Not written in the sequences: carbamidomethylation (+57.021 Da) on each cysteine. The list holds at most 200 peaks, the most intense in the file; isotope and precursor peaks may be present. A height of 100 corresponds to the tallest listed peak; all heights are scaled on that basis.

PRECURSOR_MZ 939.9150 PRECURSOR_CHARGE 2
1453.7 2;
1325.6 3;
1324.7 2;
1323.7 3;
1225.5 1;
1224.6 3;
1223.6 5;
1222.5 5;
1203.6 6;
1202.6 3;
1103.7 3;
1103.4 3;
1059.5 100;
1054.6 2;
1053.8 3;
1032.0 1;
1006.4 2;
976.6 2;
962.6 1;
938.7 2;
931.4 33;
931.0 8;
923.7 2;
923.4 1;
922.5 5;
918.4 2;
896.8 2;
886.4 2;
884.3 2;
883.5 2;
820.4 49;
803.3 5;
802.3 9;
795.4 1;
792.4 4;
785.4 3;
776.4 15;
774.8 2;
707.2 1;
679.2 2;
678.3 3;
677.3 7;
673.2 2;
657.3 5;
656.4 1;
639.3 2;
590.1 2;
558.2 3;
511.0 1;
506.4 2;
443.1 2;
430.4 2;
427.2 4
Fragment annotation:
m/z 427.2: b4
m/z 590.1: y5
m/z 639.3: b6-H2O
m/z 657.3: b6
m/z 677.3: y6
m/z 678.3: y6+i
m/z 776.4: y7
m/z 792.4: a7
m/z 802.3: b7-H2O
m/z 820.4: b7
m/z 931.0: parent-H2O^2
m/z 1059.5: y10
m/z 1103.4: b10
m/z 1202.6: b11
m/z 1222.5: y11
m/z 1323.7: y12
m/z 1324.7: y12+i
Peptide call: IPTDETYPGEVSCTGPR, probability 99%
Monoisotopic mass: 1877.8465 Da
From protein: NAD-dependent epimerase/dehydratase (dsmv_0742, S7TFN2)
Residues: 187-203
Measured neutral mass: 1877.815 Da
Order not shown by the fragments: I1-D4, P8-E10, C13-R17

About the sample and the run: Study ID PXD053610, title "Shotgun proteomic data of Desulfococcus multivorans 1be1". Organism: Desulfococcus multivorans DSM 2059. Sample conditions: strain: 1be1 (DSM 2059); material: cells; extract: whole-cell lysate, tryptic digest (soluble proteins, shotgun). Protein cleavage by trypsin. Spectra from Bruker Daltonics amaZon series. Fragment tolerance: 0.5 m/z.